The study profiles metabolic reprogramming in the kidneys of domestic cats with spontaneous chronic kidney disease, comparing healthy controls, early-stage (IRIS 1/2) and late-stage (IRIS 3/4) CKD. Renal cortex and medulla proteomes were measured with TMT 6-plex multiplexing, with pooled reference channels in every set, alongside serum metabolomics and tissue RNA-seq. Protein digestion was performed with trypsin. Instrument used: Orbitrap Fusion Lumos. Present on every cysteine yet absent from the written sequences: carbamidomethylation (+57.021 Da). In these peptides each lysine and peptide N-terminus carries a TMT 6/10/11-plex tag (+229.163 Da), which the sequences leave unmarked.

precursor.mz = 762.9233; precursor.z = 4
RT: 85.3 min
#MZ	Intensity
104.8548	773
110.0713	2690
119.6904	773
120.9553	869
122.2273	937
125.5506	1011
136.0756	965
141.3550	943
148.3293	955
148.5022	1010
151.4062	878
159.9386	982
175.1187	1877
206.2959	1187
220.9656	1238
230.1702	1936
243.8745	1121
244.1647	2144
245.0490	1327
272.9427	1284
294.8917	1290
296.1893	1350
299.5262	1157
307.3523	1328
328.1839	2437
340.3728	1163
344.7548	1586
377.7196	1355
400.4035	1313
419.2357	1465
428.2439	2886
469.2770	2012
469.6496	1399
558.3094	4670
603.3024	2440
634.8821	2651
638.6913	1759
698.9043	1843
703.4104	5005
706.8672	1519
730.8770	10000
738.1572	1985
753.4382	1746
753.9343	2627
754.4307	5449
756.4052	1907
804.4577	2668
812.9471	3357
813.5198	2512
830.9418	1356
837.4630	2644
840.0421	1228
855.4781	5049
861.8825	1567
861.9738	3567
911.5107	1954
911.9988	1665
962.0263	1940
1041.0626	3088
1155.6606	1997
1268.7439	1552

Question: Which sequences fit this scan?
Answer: AEAGPVTLGTTVDTTHLENVSPRPK
Confidence in the match: firm, 99%

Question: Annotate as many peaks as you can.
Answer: 110.0713: Imm-H; 230.1702: whole tag; 469.2770: y10+++; 558.3094: b4+; 634.8821: y9++; 703.4104: y10++; 753.9343: y11++; 754.4307: b6+; 804.4577: y12++; 813.5198: y5+; 837.4630: b7-H2O+; 855.4781: b7+; 861.9738: y13++; 911.5107: y14++; 962.0263: y15++; 1041.0626: y17++; 1155.6606: y8+; 1268.7439: y9+

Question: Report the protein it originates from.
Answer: PH domain-containing protein (AFAP1L2, A0ABI7W349), residues 763 to 787.

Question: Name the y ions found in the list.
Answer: y5, y8, y9, y10, y11, y12, y13, y14, y15 and y17.